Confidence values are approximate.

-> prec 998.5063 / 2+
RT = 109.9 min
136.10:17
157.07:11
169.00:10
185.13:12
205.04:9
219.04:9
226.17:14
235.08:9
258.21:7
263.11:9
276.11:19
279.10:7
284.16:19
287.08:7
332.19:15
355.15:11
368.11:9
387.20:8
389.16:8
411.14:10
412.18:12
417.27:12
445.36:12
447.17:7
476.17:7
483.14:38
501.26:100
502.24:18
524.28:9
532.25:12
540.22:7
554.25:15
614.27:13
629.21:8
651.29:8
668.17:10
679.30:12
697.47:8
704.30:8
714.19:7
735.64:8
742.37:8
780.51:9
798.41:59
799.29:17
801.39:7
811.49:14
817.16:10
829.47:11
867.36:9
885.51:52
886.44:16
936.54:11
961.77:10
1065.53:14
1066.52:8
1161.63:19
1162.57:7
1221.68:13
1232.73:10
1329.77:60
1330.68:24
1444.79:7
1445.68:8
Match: IAFGYDPAYLSPSLPQEK
Chance of being right: 99%
Formula: C94H138N20O28
Calculated monoisotopic mass: 1994.9989 Da
Share of listed intensity explained: 56%
Bonds covered: 12 of 17
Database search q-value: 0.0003
Precursor neutral mass: 1994.998 Da
Order not shown by the fragments: I1-A2, Y9-L10, P12-S13, P15-Q16, E17-K18
Peak identities: [(136.10, "Y immonium"), (157.07, "a2"), (185.13, "b2"), (258.21, "y2-H2O"), (276.11, "y2"), (332.19, "b3"), (387.20, "y3-NH3"), (389.16, "b4"), (501.26, "y4"), (502.24, "y4 isotope"), (524.28, "a5"), (614.27, "y5"), (780.51, "y7-H2O"), (798.41, "y7"), (799.29, "y7 isotope"), (867.36, "y8-H2O"), (885.51, "y8"), (886.44, "y8 isotope"), (1161.63, "y10"), (1162.57, "y10 isotope"), (1232.73, "y11"), (1329.77, "y12"), (1330.68, "y12 isotope"), (1444.79, "y13"), (1445.68, "y13 isotope")]

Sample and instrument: organism=Solanum lycopersicum. Sample conditions: strain: Micro-Tom; material: fruit plastoglobules. Protease for the digest: trypsin. MS instrument: Orbitrap Exploris 480. The fragment scans are low resolution (about ±0.5 m/z).